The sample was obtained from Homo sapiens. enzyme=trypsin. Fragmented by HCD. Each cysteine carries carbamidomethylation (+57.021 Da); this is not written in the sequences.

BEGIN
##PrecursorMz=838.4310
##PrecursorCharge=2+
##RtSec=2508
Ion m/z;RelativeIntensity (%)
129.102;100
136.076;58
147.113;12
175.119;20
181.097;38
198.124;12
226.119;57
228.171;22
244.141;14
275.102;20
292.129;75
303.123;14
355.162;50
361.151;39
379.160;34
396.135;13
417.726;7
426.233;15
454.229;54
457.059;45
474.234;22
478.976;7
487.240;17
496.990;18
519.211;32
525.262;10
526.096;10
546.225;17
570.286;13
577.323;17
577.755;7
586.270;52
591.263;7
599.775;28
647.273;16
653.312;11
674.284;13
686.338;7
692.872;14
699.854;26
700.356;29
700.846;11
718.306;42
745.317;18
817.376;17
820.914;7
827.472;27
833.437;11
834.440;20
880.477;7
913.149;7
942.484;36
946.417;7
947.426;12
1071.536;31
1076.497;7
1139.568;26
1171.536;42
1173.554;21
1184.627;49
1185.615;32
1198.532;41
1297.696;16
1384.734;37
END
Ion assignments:
y1 +K 147.113
y5 577.323
y7 +HL 827.472
y8 +N(deam) 942.484
y9 +E 1071.536
y10 +L 1184.627
y11 +I 1297.696
y12 +S 1384.734
y12^2 692.872
b2 +YQ 292.129
b3 +S 379.160
y1-H2O 129.102
b2-NH3 275.102
b3-H2O 361.151
b4-H2O 474.234
immonium Y 136.076
Sequence: YQSILEN(deam)HLTESIK
Match probability: 0.99
Close rivals: nothing close
PTMs: deamidation on N7
Calculated monoisotopic mass: 1674.8465 Da
Error: +0.6 ppm
Share of listed intensity explained: 37%
From protein: Ras-related protein Rab-7b (RAB7B, Q96AH8)
Location: 175-188
Species: Homo sapiens
Stretches of unproven order: Y1-Q2, H8-L9, T10-I13